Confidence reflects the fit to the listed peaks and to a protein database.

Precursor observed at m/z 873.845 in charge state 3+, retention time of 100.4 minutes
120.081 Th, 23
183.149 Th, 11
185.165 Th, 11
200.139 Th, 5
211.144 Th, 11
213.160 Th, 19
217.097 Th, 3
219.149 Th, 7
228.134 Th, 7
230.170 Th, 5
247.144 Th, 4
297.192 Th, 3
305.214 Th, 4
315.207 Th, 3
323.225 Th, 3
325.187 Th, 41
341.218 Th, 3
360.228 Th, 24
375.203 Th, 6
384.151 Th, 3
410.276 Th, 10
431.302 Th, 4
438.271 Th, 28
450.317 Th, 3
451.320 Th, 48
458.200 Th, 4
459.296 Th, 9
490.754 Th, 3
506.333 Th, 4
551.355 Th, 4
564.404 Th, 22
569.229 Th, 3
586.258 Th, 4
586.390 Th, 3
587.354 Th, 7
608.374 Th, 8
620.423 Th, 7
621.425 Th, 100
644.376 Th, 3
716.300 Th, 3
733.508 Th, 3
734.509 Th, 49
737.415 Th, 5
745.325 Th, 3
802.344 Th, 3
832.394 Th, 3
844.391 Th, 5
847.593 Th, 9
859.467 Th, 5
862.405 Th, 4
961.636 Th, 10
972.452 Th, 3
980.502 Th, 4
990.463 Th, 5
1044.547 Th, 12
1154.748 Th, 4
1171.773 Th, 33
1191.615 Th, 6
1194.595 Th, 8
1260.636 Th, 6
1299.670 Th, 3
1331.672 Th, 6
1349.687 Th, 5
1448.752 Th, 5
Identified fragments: [(451.320, "y1"), (564.404, "y2"), (621.425, "y3"), (734.509, "y4"), (847.593, "y5"), (961.636, "y6"), (1171.773, "y8"), (586.390, "y8 2+"), (213.160, "b2"), (360.228, "b3"), (459.296, "b4"), (587.354, "b5"), (644.376, "b6"), (859.467, "b9"), (1044.547, "b11"), (1191.615, "b12"), (1349.687, "b14"), (1448.752, "b15"), (1154.748, "y8-NH3"), (1260.636, "b13-H2O"), (1331.672, "b14-H2O"), (185.165, "a2"), (431.302, "a4"), (183.149, "internal PL-CO"), (200.139, "internal VQ-CO"), (211.144, "internal PL"), (219.149, "internal FV-CO"), (228.134, "internal VQ"), (247.144, "internal FV"), (325.187, "internal PLN"), (341.218, "internal LNL"), (375.203, "internal FVQ"), (438.271, "internal PLNL"), (551.355, "internal PLNLI"), (608.374, "internal PLNLIG"), (120.081, "immonium F"), (305.214, "intact tag")]
Candidate sequences:
1. VIFVQGGGTGQFSAVPLNLIGLK(+304.21) (0.99)
Modified residues: a TMTpro tag on K23; Theoretical neutral mass: 2618.5120 Da; Backbone bonds with an ion: 16 of 22; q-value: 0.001; Precursor neutral mass: 2618.513 Da; Residues whose order the peaks leave open: V1-I2, G7-T9, G10-Q11, S13-A14, P16-L17

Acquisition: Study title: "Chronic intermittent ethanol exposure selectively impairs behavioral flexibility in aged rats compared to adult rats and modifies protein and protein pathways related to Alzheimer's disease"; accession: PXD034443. The sample was sourced from Rattus norvegicus. Recorded for this sample: material: hippocampus; time: young adult (8 weeks old at start); tmt mix: ethanol gavage and water gavage rats; fraction: 24. Digestion enzyme: trypsin. Instrument: Q Exactive HF.